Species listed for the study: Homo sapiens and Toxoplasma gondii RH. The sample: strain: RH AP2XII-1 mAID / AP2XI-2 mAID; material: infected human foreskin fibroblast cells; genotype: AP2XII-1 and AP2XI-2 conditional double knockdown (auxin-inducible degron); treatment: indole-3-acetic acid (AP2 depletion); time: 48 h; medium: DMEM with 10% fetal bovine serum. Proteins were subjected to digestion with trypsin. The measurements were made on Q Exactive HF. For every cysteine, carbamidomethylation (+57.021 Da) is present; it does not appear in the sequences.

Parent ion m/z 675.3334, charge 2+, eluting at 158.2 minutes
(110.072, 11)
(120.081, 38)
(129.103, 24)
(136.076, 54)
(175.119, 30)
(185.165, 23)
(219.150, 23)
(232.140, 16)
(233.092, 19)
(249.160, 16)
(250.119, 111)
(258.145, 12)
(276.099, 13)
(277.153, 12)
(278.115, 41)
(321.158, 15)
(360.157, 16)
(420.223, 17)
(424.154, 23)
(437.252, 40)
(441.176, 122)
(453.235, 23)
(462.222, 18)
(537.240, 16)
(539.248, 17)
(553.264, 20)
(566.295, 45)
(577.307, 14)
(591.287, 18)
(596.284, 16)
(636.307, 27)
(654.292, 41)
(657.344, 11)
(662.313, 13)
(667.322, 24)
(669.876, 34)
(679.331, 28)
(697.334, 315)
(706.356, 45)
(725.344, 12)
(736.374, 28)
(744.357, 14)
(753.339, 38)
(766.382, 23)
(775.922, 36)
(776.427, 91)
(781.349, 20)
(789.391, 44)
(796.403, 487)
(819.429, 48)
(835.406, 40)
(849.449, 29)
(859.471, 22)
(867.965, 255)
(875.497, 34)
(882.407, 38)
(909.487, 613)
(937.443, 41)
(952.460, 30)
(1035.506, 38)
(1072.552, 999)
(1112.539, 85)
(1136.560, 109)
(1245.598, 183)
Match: NYYLVMEVYR
Match confidence: 0.99
Mods: none | Monoisotopic mass: 1348.6486 Da | Explained intensity: 64% | Backbone bonds with an ion: 7 of 9 | Protein's organism: Toxoplasma gondii | Observed mass: 1348.652 Da
Interpreted peaks:
(110.072, 11) "none"
(120.081, 38) "none"
(129.103, 24) "none"
(136.076, 54) "imm(Y)"
(175.119, 30) "y1"
(185.165, 23) "none"
(219.150, 23) "none"
(232.140, 16) "none"
(233.092, 19) "none"
(249.160, 16) "int. YL-CO"
(250.119, 111) "a2"
(258.145, 12) "none"
(276.099, 13) "none"
(277.153, 12) "int. YL"
(278.115, 41) "b2"
(321.158, 15) "y2-NH3"
(360.157, 16) "int. VME"
(420.223, 17) "y3-NH3"
(424.154, 23) "b3-NH3"
(437.252, 40) "y3"
(441.176, 122) "b3"
(453.235, 23) "none"
(462.222, 18) "none"
(537.240, 16) "b4-NH3"
(539.248, 17) "none"
(553.264, 20) "none"
(566.295, 45) "y4"
(577.307, 14) "none"
(591.287, 18) "none"
(596.284, 16) "none"
(636.307, 27) "b5-NH3"
(654.292, 41) "none"
(657.344, 11) "none"
(662.313, 13) "none"
(667.322, 24) "none"
(669.876, 34) "none"
(679.331, 28) "y5-H2O"
(697.334, 315) "y5"
(706.356, 45) "none"
(725.344, 12) "none"
(736.374, 28) "none"
(744.357, 14) "none"
(753.339, 38) "none"
(766.382, 23) "none"
(775.922, 36) "none"
(776.427, 91) "none"
(781.349, 20) "none"
(789.391, 44) "none"
(796.403, 487) "y6"
(819.429, 48) "none"
(835.406, 40) "none"
(849.449, 29) "none"
(859.471, 22) "none"
(867.965, 255) "none"
(875.497, 34) "none"
(882.407, 38) "none"
(909.487, 613) "y7"
(937.443, 41) "none"
(952.460, 30) "none"
(1035.506, 38) "none"
(1072.552, 999) "y8"
(1112.539, 85) "none"
(1136.560, 109) "none"
(1245.598, 183) "none"